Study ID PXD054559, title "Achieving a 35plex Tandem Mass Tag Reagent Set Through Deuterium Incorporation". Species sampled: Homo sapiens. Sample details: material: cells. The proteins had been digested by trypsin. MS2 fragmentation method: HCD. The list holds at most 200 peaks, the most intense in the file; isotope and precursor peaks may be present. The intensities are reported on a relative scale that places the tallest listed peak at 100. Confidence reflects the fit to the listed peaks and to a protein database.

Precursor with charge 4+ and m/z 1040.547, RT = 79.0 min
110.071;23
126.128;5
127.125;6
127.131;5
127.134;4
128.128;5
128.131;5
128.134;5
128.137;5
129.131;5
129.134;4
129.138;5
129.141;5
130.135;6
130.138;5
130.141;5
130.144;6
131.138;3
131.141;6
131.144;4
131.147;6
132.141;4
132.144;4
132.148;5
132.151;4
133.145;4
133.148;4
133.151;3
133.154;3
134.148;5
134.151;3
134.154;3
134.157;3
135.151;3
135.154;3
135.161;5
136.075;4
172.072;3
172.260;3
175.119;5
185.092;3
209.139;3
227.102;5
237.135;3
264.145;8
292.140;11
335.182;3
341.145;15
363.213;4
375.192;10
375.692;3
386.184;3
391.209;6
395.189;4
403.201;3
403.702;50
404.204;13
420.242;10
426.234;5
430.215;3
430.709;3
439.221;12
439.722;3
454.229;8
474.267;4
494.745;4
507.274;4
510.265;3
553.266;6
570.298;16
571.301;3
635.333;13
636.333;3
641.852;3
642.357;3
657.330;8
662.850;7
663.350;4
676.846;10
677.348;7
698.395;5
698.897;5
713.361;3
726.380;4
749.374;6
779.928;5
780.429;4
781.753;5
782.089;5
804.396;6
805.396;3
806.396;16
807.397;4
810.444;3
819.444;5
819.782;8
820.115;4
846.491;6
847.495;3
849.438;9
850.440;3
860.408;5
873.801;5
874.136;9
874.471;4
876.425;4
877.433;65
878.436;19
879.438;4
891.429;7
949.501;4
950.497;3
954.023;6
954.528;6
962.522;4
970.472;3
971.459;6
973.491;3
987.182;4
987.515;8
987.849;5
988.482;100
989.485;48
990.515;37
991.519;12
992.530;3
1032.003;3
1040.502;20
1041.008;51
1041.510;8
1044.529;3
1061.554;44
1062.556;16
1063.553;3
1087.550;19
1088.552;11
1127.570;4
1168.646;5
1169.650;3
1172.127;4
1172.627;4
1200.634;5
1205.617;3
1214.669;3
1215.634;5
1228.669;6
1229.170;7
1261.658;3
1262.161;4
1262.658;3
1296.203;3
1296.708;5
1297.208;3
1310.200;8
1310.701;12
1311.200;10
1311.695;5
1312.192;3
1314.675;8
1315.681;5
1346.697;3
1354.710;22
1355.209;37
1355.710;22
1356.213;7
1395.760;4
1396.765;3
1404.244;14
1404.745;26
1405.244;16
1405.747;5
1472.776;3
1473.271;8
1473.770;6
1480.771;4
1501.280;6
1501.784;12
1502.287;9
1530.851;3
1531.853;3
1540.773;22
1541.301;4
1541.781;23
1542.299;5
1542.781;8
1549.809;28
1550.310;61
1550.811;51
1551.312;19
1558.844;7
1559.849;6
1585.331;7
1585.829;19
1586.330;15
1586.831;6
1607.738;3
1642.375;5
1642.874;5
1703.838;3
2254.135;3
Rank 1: (+304.21)-DSQNGAIAPGHVSVIRPPQNLYPENIVPSFSPGPSGR (very high, 99%)
Formula: C178[13C]7H289N51[15N]2O56; Monoisotopic mass: 4158.1571 Da; Bond coverage: 26 of 36; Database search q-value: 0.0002; Protein match: TRAF-type zinc finger domain-containing protein 1 (TRAFD1, O14545); Organism: Homo sapiens; Measured neutral mass: 4158.159 Da; Order taken from the database: S13-V14, I15-R16, P17-N20, P23-E24, P32-G36
Annotated peaks:
988.48 → y10
877.43 → b6
1550.31 → y29^2 M+1
1550.81 → y29^2 M+2
989.49 → y10 M+1
1061.55 → b8
1355.21 → y25^2 M+1
990.52 → b7
1549.81 → y29^2
1404.75 → y26^2 M+1
110.07 → imm(H)
1541.78 → y15 M+1
1540.77 → y15
1354.71 → y25^2
1355.71 → y25^2 M+2
878.44 → b6 M+1
1087.55 → y11
1585.83 → y30^2 M+1
1551.31 → y29^2 M+3
1405.24 → y26^2 M+2
1062.56 → b8 M+1
806.40 → b5
570.30 → y6
1586.33 → y30^2 M+2
341.15 → internal PEN
1404.24 → y26^2
635.33 → b3
991.52 → b7 M+1
1310.70 → b22^2 M+1
1501.78 → y28^2 M+1
292.14 → internal PGH
1088.55 → y11 M+1
1311.20 → b22^2 M+2
420.24 → b1
676.85 → b11^2
1502.29 → y28^2 M+2
874.14 → b22^3 M+1
849.44 → a6
454.23 → internal PENI
1310.20 → b22^2
987.52 → b25^3 M+1
1542.78 → y15 M+2
1314.68 → y13
657.33 → y7
1473.27 → y27^2 M+1
891.43 → y9
1229.17 → b21^2 M+1
677.35 → b11^2 M+1
1585.33 → y30^2
1356.21 → y25^2 M+3
130.14 → tag reporter
1586.83 → y30^2 M+3
954.02 → b16^2
971.46 → y10-NH3
131.15 → tag reporter
954.53 → b16^2 M+1
391.21 → internal PGHV
131.14 → tag reporter
749.37 → b4
1228.67 → b21^2
130.14 → tag reporter
1473.77 → y27^2 M+2
127.13 → tag reporter
1501.28 → y28^2
804.40 → y8
130.14 → tag reporter
782.09 → b20^3 M+1
134.15 → tag reporter
1215.63 → b10
873.80 → b22^3
1311.70 → b22^2 M+3
227.10 → internal PE
128.13 → tag reporter
130.14 → tag reporter
175.12 → y1
127.13 → tag reporter
135.16 → tag reporter
987.85 → b25^3 M+2
1405.75 → y26^2 M+3
128.13 → tag reporter
128.13 → tag reporter
1315.68 → y13 M+1
129.14 → tag reporter
1200.63 → y12
129.13 → tag reporter
128.14 → tag reporter
860.41 → b6-NH3
129.14 → tag reporter
132.15 → tag reporter
126.13 → tag reporter
781.75 → b20^3
507.27 → b2
807.40 → b5 M+1
136.08 → imm(Y)
1541.30 → y29-NH3^2
874.47 → b22^3 M+2
962.52 → a7
1172.13 → b20^2
127.13 → tag reporter
726.38 → b12^2
129.13 → tag reporter
1262.16 → y23^2 M+1
132.14 → tag reporter
1172.63 → b20^2 M+1
133.15 → tag reporter
133.15 → tag reporter
494.75 → y10^2
132.15 → tag reporter
132.14 → tag reporter
987.18 → b25^3
879.44 → b6 M+2
131.14 → tag reporter
970.47 → y10-H2O
713.36 → y14-H2O^2
134.15 → tag reporter
134.16 → tag reporter
133.15 → tag reporter
571.30 → y6 M+1
1472.78 → y27^2
1261.66 → y23^2
135.15 → tag reporter
135.15 → tag reporter
1262.66 → y23^2 M+2
1044.53 → b8-NH3
1063.55 → b8 M+2
134.15 → tag reporter
636.33 → b3 M+1
185.09 → internal PS
133.15 → tag reporter
131.14 → tag reporter
973.49 → b7-NH3
172.07 → internal NG
805.40 → y8 M+1
992.53 → b7 M+2
209.14 → internal HV-CO
237.14 → internal HV
1703.84 → y16
850.44 → a6 M+1